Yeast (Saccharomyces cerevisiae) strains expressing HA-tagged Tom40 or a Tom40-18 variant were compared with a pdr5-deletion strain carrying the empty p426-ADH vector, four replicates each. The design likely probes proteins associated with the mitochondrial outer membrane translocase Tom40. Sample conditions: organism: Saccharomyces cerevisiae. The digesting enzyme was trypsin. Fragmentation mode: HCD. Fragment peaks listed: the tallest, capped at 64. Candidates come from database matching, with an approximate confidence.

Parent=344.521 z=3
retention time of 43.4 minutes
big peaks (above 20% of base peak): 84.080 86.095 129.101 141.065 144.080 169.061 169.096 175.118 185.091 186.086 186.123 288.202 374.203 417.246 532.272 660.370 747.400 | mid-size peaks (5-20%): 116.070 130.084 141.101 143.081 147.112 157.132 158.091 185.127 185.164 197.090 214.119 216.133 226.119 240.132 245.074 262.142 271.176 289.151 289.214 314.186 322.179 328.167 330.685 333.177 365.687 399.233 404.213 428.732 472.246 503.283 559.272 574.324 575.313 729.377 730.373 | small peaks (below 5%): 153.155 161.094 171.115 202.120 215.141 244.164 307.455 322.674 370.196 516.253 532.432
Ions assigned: 84.080 is immonium K-17 | 86.095 is immonium L/I | 158.091 is a2 | 169.061 is b2-17 | 175.118 is y1 | 186.086 is b2 | 186.123 is internal NV-28 | 214.119 is internal NV | 216.133 is internal SK | 245.074 is internal DE | 271.176 is y2-17 | 288.202 is y2 | 322.179 is y5-17^2+ | 330.685 is y5^2+ | 365.687 is y6-17^2+ | 374.203 is y6^2+ | 399.233 is y3-18 | 417.246 is y3 | 472.246 is y8-17^2+ | 532.272 is y4 | 660.370 is y5 | 730.373 is y6-17 | 747.400 is y6
Best candidate: ANVSKDELR (very strong, 99%)
Mods: none; Matched intensity: 59%; Bond coverage: 7 of 8; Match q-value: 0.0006; Residues the ladder does not order: A1-N2